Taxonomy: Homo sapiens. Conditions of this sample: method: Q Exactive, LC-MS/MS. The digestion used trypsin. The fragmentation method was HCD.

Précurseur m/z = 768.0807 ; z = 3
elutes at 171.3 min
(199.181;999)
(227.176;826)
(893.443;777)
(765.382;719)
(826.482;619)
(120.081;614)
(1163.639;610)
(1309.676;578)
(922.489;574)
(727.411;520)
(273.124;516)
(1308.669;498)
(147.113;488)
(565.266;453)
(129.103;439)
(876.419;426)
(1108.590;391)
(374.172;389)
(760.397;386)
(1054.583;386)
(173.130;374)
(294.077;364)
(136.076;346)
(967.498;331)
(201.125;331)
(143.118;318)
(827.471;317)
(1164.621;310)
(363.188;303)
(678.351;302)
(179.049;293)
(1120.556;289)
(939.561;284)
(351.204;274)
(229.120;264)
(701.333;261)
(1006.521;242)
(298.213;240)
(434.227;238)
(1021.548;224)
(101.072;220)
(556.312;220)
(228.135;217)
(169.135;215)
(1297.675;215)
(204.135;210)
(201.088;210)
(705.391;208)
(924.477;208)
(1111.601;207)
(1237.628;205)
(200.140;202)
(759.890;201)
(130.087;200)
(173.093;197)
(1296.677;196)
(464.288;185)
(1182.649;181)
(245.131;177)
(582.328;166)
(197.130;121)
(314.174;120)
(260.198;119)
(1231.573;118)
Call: LSRELQVLDGANIQSIMASEK
Confidence: 99%
Matched intensity: 44%; Organism: Homo sapiens; Residues whose order the peaks leave open: L1-S2, R3-Q6, S19-E20
Explained peaks: 893.443: y8+ | 765.382: y7+ | 826.482: b7+ | 727.411: b6+ | 147.113: y1+ | 565.266: y5+ | 129.103: y1-H2O+ | 876.419: y8-NH3+ | 1054.583: b9+ | 173.130: a2+ | 201.125: b2+ | 1164.621: b11-H2O+ | 363.188: y3+ | 678.351: y6+ | 1120.556: y10+ | 939.561: b8+ | 1006.521: y9+ | 434.227: y4+ | 101.072: imm Q | 556.312: b10++ | 1297.675: b12+ 13C | 705.391: b13++ | 1111.601: b10+ | 130.087: y1-NH3+ | 173.093: y3-H2O++ | 1296.677: b12+ | 1182.649: b11+ | 582.328: b5-NH3+